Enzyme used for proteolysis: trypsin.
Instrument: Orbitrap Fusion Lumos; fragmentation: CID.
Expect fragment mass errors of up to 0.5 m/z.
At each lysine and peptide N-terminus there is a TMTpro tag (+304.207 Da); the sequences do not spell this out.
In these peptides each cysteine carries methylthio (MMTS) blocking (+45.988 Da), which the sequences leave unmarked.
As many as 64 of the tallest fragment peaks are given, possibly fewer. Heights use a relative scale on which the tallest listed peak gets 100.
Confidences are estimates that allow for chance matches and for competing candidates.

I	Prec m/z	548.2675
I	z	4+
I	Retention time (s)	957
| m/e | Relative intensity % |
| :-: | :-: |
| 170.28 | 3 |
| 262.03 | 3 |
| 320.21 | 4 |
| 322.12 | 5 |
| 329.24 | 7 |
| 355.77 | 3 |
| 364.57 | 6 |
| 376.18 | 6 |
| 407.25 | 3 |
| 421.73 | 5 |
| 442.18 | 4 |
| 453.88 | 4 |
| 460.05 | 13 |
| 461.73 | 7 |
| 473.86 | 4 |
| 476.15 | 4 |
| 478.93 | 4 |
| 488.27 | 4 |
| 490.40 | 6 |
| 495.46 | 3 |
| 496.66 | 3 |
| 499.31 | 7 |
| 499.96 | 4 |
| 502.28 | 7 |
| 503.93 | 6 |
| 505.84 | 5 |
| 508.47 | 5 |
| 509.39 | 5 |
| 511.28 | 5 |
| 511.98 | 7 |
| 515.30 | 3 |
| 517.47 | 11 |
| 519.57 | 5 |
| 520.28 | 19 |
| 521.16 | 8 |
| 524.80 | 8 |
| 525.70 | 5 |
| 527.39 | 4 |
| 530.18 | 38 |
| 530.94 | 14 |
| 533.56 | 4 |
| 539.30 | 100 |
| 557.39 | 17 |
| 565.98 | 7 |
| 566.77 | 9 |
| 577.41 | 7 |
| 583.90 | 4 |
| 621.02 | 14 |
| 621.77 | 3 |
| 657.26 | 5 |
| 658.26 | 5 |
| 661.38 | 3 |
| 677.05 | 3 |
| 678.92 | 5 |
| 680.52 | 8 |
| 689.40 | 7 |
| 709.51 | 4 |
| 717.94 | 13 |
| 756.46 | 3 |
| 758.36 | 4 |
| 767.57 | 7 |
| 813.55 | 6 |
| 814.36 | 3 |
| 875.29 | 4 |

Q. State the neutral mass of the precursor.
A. Result 2189.041 Da; calc: (m/z − 1.00728) × 4.

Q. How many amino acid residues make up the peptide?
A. Number of residues: 20.

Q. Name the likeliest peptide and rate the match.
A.
1. HGSGLGHSSSHGQHGSGSGR, very strong

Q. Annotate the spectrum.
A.
376.18	y4
520.28	y6
657.26	y7
621.02	y13++
460.05	y14+++
717.94	y15++
442.18	b1
499.31	b2
756.46	b5
813.55	b6
521.16	y6 isotope
814.36	b6 isotope